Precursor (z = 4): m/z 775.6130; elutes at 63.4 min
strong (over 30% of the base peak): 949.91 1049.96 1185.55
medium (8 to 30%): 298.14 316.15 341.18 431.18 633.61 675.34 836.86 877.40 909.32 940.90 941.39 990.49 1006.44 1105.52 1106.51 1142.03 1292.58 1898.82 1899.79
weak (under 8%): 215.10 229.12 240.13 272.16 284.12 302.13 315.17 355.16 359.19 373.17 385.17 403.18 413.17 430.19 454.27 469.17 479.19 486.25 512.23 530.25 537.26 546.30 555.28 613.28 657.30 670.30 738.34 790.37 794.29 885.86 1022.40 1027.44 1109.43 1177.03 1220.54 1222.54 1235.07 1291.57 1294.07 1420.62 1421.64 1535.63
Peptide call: TVN[+0.9840]SLN[+0.9840]VSAISIPEHDEADDISDENREK
Reliability: probable, 90%
Modified residues: deamidation on N3 and deamidation on N6; Calculated mass: 3098.4164 Da; Intensity explained: 78%; Backbone bonds with an ion: 21 of 27; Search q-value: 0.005; From protein: CD166 antigen (Alcam, G3HRF8); Location: 494-521; Order not shown by the fragments: T1-N3, P13-E14, N25-K28
Fragment matches:
* 949.91 = y16^2
* 1049.96 = y18^2
* 1185.55 = y21^2
* 1106.51 = y19^2
* 431.18 = int. N[+0.9840]SLN[+0.9840]
* 316.15 = b3
* 877.40 = y7
* 1898.82 = y16
* 836.86 = y14^2
* 1006.44 = y17^2
* 1142.03 = y20^2
* 1292.58 = y23^2
* 941.39 = y16-NH3^2
* 990.49 = y8
* 298.14 = b3-H2O
* 675.34 = y5
* 1105.52 = y9
* 940.90 = y16-H2O^2
* 633.61 = y16^3
* 1420.62 = y12
* 1535.63 = y13
* 1177.03 = y21-NH3^2
* 1235.07 = y22^2
* 215.10 = int. VN[+0.9840]
* 373.17 = int. N[+0.9840]VSA
* 479.19 = int. PEHD
* 272.16 = int. SAI
* 229.12 = int. LN[+0.9840]
* 1220.54 = y10
* 403.18 = b4
* 284.12 = int. VN[+0.9840]S-H2O
* 546.30 = y4
* 385.17 = b4-H2O
* 302.13 = int. VN[+0.9840]S
* 359.19 = int. SAIS
* 430.19 = y7-H2O^2
* 790.37 = y6
* 1291.57 = y11
* 613.28 = b6-H2O

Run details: Sample from Cricetulus griseus. The sample: strain: CHO cells; material: cells; extract: cell surface capture N-glycopeptides (biotin hydrazide, streptavidin, PNGaseF release). The digestion used trypsin. Instrument: Q Exactive HF-X.